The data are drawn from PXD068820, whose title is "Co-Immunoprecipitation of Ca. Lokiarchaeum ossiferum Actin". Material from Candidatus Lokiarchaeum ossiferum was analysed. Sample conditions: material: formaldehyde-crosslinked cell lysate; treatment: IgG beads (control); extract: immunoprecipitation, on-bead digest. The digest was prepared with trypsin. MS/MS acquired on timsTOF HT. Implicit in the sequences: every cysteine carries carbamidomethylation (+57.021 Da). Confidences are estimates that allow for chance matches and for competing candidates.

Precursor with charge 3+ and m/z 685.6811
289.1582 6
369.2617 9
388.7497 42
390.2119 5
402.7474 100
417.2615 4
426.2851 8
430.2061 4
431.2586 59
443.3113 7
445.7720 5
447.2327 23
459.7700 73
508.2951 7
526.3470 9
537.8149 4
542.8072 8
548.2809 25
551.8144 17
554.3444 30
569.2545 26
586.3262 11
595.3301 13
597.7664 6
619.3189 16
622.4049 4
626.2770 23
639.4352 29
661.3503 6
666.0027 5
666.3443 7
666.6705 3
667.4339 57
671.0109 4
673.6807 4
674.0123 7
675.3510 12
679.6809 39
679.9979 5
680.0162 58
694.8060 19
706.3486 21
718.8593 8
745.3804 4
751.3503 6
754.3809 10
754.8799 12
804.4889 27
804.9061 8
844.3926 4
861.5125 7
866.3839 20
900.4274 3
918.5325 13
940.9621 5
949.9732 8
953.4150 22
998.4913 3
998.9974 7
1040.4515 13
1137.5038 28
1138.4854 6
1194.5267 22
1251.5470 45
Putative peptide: RVLGQLHGGPSSCSATGTNR
Estimated confidence: 99%
Modified residues: only the fixed ones; Formula: C82H139N31O29S; Explained intensity: 89%; Cleavages seen: 18 of 19; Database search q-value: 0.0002; Protein's organism: Achromobacter lyticus; Observed mass: 2054.021 Da
Annotation:
289.1582 6 unassigned
369.2617 9 b(3)
388.7497 42 unassigned
390.2119 5 y(3)
402.7474 100 b(7) 2+
417.2615 4 unassigned
426.2851 8 b(4)
430.2061 4 y(4)-NH3
431.2586 59 b(8) 2+
443.3113 7 unassigned
445.7720 5 unassigned
447.2327 23 y(4)
459.7700 73 b(9) 2+
508.2951 7 b(10) 2+
526.3470 9 a(5)
537.8149 4 unassigned
542.8072 8 b(11)-H2O 2+
548.2809 25 y(5)
551.8144 17 b(11) 2+
554.3444 30 b(5)
569.2545 26 y(11) 2+
586.3262 11 b(12)-H2O 2+
595.3301 13 b(12) 2+
597.7664 6 y(12) 2+
619.3189 16 y(6)
622.4049 4 unassigned
626.2770 23 y(13) 2+
639.4352 29 a(6)
661.3503 6 unassigned
666.0027 5 unassigned
666.3443 7 b(13)-H2O 2+
666.6705 3 unassigned
667.4339 57 b(6)
671.0109 4 unassigned
673.6807 4 unassigned
674.0123 7 unassigned
675.3510 12 b(13) 2+
679.6809 39 precursor-H2O 3+
679.9979 5 precursor-NH3 3+
680.0162 58 precursor-H2O 3+ iso1
694.8060 19 y(14) 2+
706.3486 21 y(7)
718.8593 8 b(14) 2+
745.3804 4 b(15)-H2O 2+
751.3503 6 y(15) 2+
754.3809 10 b(15) 2+
754.8799 12 b(15) 2+ iso1
804.4889 27 b(7)
804.9061 8 b(16) 2+
844.3926 4 unassigned
861.5125 7 b(8)
866.3839 20 y(8)
900.4274 3 y(18) 2+
918.5325 13 b(9)
940.9621 5 b(19) 2+
949.9732 8 y(19) 2+
953.4150 22 y(9)
998.4913 3 unassigned
998.9974 7 unassigned
1040.4515 13 y(10)
1137.5038 28 y(11)
1138.4854 6 unassigned
1194.5267 22 y(12)
1251.5470 45 y(13)